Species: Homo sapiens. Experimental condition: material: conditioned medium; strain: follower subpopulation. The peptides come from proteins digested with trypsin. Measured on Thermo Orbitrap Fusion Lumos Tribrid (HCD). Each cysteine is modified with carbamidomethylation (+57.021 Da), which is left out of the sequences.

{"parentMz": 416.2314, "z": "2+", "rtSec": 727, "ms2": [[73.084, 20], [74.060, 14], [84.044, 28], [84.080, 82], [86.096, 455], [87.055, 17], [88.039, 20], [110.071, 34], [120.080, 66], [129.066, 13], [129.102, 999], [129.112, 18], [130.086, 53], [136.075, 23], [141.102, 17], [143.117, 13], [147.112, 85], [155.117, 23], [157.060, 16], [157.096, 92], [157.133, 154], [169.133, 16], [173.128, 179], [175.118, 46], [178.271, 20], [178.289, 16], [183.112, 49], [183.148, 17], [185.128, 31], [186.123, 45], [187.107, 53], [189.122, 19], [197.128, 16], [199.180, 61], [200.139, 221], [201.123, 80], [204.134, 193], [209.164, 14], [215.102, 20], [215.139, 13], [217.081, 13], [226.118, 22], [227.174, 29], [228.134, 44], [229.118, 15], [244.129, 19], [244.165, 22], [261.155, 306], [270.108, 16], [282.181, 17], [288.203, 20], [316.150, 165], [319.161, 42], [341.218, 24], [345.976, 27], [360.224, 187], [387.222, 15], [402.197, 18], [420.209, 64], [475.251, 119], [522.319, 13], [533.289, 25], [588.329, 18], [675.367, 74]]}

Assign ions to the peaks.
immonium K-NH3 at 84.080, immonium L/I at 86.096, immonium D at 88.039, a2 at 129.102, y1-NH3 at 130.086, y1 at 147.112, b2 at 157.096, internal SL-CO at 173.128, internal SL-H2O at 183.112, y2-H2O at 186.123, y2-NH3 at 187.107, internal SL at 201.123, y2 at 204.134, internal DV at 215.102, b3-H2O at 226.118, internal LD at 229.118, b3 at 244.129, y3 at 261.155, internal SLD at 316.150, y4 at 360.224, y5 at 475.251, y6 at 588.329, y7 at 675.367

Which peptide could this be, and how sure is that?
GVSLDVGGK
Confidence: 99%